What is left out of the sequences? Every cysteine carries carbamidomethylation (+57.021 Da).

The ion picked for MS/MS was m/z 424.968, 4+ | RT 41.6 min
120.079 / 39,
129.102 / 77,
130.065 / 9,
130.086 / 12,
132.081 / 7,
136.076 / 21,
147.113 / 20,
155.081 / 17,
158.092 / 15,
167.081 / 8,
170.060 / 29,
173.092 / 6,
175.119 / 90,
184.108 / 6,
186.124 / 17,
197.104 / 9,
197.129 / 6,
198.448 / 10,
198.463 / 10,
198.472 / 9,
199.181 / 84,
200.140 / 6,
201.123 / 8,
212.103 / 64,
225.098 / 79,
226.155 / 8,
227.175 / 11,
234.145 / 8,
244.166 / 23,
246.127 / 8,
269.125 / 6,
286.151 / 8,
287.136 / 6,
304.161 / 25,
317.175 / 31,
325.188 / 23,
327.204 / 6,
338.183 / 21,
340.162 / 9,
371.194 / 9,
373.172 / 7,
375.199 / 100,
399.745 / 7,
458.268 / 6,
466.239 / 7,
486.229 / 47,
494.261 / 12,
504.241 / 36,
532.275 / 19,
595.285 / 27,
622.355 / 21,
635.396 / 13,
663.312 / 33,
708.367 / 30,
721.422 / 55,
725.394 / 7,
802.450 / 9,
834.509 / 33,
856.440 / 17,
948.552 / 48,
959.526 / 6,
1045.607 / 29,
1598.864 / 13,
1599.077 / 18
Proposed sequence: SHIQELKEDLEAER
Probability correct: 99%
PTMs: none; Molecular formula: C71H117N21O27; Calculated mass: 1695.8428 Da; Share of listed intensity explained: 35%; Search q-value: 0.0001; Residues the ladder does not order: S1-H2, K7-L10
Explained peaks:
120.079 / 39 ?,
129.102 / 77 ?,
130.065 / 9 ?,
130.086 / 12 ?,
132.081 / 7 ?,
136.076 / 21 ?,
147.113 / 20 ?,
155.081 / 17 ?,
158.092 / 15 y1-17,
167.081 / 8 ?,
170.060 / 29 ?,
173.092 / 6 ?,
175.119 / 90 y1,
184.108 / 6 ?,
186.124 / 17 ?,
197.104 / 9 a2,
197.129 / 6 ?,
198.448 / 10 ?,
198.463 / 10 ?,
198.472 / 9 ?,
199.181 / 84 ?,
200.140 / 6 ?,
201.123 / 8 ?,
212.103 / 64 ?,
225.098 / 79 b2,
226.155 / 8 ?,
227.175 / 11 ?,
234.145 / 8 ?,
244.166 / 23 ?,
246.127 / 8 ?,
269.125 / 6 ?,
286.151 / 8 y2-18,
287.136 / 6 y2-17,
304.161 / 25 y2,
317.175 / 31 ?,
325.188 / 23 ?,
327.204 / 6 ?,
338.183 / 21 b3,
340.162 / 9 ?,
371.194 / 9 internal IQE,
373.172 / 7 internal KED,
375.199 / 100 y3,
399.745 / 7 ?,
458.268 / 6 ?,
466.239 / 7 b4,
486.229 / 47 y4-18,
494.261 / 12 ?,
504.241 / 36 y4,
532.275 / 19 ?,
595.285 / 27 b5,
622.355 / 21 ?,
635.396 / 13 ?,
663.312 / 33 ?,
708.367 / 30 b6,
721.422 / 55 ?,
725.394 / 7 ?,
802.450 / 9 ?,
834.509 / 33 ?,
856.440 / 17 ?,
948.552 / 48 ?,
959.526 / 6 ?,
1045.607 / 29 ?,
1598.864 / 13 ?,
1599.077 / 18 ?

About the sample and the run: The sample under study is from Schistosoma mansoni. Sample conditions: material: esophageal fragment; time: adult, 45 days after mouse infection. Digestion: trypsin.